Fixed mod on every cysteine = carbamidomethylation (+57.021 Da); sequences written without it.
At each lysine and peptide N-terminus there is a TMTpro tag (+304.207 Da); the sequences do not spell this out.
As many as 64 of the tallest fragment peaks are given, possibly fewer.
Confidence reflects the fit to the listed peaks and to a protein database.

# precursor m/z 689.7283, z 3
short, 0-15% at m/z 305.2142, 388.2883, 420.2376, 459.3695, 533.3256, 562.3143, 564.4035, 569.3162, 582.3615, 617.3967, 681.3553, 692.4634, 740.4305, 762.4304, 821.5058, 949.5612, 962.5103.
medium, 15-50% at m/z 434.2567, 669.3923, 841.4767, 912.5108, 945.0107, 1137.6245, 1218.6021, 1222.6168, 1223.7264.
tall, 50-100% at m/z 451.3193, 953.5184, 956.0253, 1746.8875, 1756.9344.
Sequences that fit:
* EQLSAERQEQIK | high, 99%
PTMs: only the fixed ones
Precursor error: +0.7 ppm
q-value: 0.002
Neutral mass: 2066.163 Da
Peak labels:
y1 451.3193
b1 434.2567
b6 962.5103
y3 692.4634
y2 564.4035
y5 949.5612
cleaved tag 305.2142
b4 762.4304
y4 821.5058
b2 562.3143

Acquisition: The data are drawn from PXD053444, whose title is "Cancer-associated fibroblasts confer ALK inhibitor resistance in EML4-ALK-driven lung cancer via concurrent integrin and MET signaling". Taxonomy: Homo sapiens. Proteins were cut into peptides with trypsin. Measured on Q Exactive.